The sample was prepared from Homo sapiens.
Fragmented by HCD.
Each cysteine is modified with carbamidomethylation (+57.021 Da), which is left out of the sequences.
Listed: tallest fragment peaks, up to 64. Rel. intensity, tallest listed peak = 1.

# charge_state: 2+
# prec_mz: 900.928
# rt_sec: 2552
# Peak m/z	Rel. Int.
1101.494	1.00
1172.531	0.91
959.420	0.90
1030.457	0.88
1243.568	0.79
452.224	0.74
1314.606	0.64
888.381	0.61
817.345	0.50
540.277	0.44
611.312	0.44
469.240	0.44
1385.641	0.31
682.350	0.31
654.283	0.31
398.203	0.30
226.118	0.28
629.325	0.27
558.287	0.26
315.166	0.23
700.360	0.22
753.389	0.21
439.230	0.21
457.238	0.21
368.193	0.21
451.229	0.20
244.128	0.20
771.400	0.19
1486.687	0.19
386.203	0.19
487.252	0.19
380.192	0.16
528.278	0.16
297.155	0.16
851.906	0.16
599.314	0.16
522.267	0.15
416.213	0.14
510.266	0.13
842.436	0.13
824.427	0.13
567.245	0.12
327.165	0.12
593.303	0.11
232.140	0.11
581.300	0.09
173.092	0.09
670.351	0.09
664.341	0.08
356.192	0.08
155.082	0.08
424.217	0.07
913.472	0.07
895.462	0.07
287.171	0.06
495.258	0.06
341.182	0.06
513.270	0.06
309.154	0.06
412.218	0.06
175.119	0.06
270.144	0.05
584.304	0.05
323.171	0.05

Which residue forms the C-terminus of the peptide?
That is arginine (R).

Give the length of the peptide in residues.
Its length is 20 residues.

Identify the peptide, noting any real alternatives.
ATAATAAAAAAAAYSDGYGR
Conf.: confident

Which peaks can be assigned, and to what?
155.08: b2-H2O+, 173.09: b2+, 175.12: y1+, 226.12: b3-H2O+, 232.14: y2+, 244.13: b3+, 287.17: a4+, 297.16: b4-H2O+, 315.17: b4+, 398.20: b5-H2O+, 416.21: b5+, 452.22: y4+, 469.24: b6-H2O+, 487.25: b6+, 540.28: b7-H2O+, 558.29: b7+, 611.31: b8-H2O+, 629.33: b8+, 654.28: y6+, 682.35: b9-H2O+, 700.36: b9+, 753.39: b10-H2O+, 771.40: b10+, 817.35: y7+, 824.43: b11-H2O+, 842.44: b11+, 888.38: y8+, 895.46: b12-H2O+, 913.47: b12+, 959.42: y9+, 1030.46: y10+, 1101.49: y11+, 1172.53: y12+, 1243.57: y13+, 1314.61: y14+, 1385.64: y15+, 1486.69: y16+

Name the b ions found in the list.
b2, b3, b4, b5, b6, b7, b8, b9, b10, b11 and b12.